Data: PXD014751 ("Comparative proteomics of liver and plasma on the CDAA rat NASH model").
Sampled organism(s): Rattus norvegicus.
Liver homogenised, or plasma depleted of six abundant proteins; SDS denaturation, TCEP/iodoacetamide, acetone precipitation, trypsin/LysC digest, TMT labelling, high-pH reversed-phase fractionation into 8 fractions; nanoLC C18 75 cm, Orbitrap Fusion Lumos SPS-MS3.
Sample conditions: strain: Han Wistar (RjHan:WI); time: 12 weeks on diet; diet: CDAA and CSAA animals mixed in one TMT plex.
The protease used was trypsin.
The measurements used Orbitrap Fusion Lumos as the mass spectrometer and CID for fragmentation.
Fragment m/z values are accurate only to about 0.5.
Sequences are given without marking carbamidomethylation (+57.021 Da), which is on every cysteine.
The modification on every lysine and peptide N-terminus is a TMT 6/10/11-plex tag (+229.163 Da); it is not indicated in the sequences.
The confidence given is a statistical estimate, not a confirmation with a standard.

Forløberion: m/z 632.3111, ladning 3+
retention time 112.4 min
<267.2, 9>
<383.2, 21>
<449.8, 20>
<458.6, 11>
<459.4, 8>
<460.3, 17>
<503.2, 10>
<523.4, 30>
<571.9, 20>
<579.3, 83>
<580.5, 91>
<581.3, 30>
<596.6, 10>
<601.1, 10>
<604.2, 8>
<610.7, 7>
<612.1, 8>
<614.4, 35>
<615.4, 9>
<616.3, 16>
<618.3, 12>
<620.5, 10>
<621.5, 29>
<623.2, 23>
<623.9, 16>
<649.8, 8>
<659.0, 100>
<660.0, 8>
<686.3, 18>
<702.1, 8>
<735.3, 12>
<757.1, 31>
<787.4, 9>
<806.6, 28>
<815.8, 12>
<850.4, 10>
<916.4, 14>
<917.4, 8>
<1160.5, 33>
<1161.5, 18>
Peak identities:
y3 383.2
y5 579.3
y7 735.3
y8 850.4
b2 460.3
b4 686.3
b5 787.4
b6 916.4
b7(2+) 523.4
b8 1160.5
b8(2+) 580.5
b10(2+) 659.0
b12(2+) 757.1
b13(2+) 806.6
y2-NH3 267.2
y6-H2O 618.3
b8-H2O(2+) 571.9
b9-H2O(2+) 621.5
b10-H2O(2+) 649.8
b6 M+1 917.4
b8 M+1 1161.5
Putative peptide: ETPETEEDVGPVVQH
Match confidence: very strong, 99%
Modified residues: only the fixed ones
Monoisotopic mass: 1893.9159 Da
Error: -2.3 ppm
Cleavages seen: 9 of 14
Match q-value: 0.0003
Taxon: Rattus norvegicus
Peptide ends: one end was not made by the enzyme
Residues the ladder does not order: E1-T2, P3-E4, V9-G10, P11-V12, Q14-H15